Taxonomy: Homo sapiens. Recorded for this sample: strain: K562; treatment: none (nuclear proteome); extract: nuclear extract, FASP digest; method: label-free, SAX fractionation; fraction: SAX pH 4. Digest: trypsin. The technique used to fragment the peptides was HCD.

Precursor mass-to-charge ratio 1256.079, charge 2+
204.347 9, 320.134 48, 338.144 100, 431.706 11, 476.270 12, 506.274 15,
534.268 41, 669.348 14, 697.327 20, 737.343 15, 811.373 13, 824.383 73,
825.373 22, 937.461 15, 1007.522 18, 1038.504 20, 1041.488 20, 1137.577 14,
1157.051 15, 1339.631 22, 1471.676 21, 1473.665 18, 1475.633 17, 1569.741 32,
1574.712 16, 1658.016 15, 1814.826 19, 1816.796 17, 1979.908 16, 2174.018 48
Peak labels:
338.144 b3
824.383 y7
320.134 b3-H2O
2174.018 y19
534.268 b5
1569.741 y14
1339.631 y12
1038.504 y9
697.327 b6
1041.488 b9
1814.826 y16
1473.665 b13
1574.712 b14
506.274 a5
737.343 y6
937.461 y8
1137.577 y10
811.373 b7
476.270 y4
Likeliest peptide: AEHPVYNMVMSDVTISC(+57.02)TSLEK (99%)
Modifications: carbamidomethylation on C17
Elemental formula: C106H171N27O37S3
Calculated monoisotopic mass: 2510.1491 Da
Source protein: DNA topoisomerase 2-binding protein 1 (TOPBP1, Q92547)
Protein positions: 97-118
Taxon: Homo sapiens
Measured neutral mass: 2510.143 Da
Order not shown by the fragments: A1-H3, P4-V5, S11-D12, C17-T18, S19-K22